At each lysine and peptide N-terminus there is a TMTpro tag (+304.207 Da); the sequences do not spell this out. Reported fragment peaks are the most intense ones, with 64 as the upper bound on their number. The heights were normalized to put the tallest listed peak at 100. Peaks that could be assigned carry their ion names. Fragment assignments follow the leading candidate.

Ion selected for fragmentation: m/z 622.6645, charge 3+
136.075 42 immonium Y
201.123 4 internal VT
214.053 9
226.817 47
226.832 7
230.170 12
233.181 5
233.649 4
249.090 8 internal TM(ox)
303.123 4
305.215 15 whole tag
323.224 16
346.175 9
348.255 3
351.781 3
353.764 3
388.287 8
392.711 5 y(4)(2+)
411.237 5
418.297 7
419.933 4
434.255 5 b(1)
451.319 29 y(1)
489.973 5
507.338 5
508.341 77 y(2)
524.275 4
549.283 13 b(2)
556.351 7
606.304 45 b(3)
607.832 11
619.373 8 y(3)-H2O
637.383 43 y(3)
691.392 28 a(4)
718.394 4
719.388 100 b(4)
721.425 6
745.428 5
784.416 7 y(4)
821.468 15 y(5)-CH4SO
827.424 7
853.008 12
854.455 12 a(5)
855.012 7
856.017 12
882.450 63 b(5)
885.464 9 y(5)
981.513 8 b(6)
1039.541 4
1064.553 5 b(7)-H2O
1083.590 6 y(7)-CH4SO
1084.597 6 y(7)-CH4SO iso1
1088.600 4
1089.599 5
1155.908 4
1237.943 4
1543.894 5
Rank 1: EDGIYVTM(ox)EGK
Estimated confidence: high, 99%
PTMs: oxidation on M8; Molecular formula: C69[13C]14H134N14[15N]4O27S; Calculated monoisotopic mass: 1864.9738 Da; Mass error: -1.1 ppm; Matched intensity: 68%; Cleavages seen: 10 of 10; Precursor neutral mass: 1864.972 Da; Residues whose order the peaks leave open: none

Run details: Digestion protease: trypsin. These spectra were measured on Orbitrap Fusion Lumos.